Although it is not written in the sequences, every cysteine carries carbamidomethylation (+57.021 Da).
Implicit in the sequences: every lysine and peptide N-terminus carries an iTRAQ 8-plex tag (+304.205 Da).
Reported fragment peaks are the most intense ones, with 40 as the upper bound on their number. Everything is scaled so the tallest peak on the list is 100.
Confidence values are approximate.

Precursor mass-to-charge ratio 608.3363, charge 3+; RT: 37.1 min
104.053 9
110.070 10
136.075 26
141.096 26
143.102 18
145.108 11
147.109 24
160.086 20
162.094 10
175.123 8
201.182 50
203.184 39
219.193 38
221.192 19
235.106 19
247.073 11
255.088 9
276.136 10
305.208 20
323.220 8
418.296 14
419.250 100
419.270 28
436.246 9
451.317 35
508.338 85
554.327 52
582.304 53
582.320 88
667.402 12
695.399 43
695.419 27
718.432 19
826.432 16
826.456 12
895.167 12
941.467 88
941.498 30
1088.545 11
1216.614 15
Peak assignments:
- 451.317: y1 +K
- 508.338: y2 +G
- 419.250: b1 +N
- 582.320: b2 +Y
- 695.399: b3 +I
- 826.432: b4 +M
- 941.467: b5 +D
- 1088.545: b6 +F
- 1216.614: b7 +Q
- 718.432: y4-NH3
- 554.327: a2
- 667.402: a3
- 247.073: internal MD
- 104.053: immonium M
- 136.075: immonium Y
Peptide: NYIMDFQVGK - 0.99
Molecular formula: C69[13C]14H131N19[15N]2O22S
Theoretical neutral mass: 1821.9909 Da
Error: -2.1 ppm
Bonds covered: 9 of 9
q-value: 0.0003
Protein match: Retinol-binding protein 1 (Rbp1, Q00915)
Position in protein: 60-69
Species: Mus musculus
Residues the ladder does not order: none

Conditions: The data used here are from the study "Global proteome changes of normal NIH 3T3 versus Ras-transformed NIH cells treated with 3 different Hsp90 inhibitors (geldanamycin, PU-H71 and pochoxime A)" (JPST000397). Sample origin: Mus musculus. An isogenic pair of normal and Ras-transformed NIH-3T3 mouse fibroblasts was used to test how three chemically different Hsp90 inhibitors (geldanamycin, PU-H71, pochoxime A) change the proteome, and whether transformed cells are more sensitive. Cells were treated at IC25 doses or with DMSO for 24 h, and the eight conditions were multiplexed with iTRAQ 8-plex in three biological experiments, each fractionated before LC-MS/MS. Sample conditions: material: cultured fibroblast cells; time: 24 h treatment; medium: DMEM with 10% fetal bovine serum; mixed in run: normal NIH-3T3 and Ras-transformed NIH-3T3 cells treated with vehicle (DMSO), geldanamycin, PU-H71 or pochoxime A. The proteins had been digested by trypsin. The peptides were measured on TripleTOF 5600.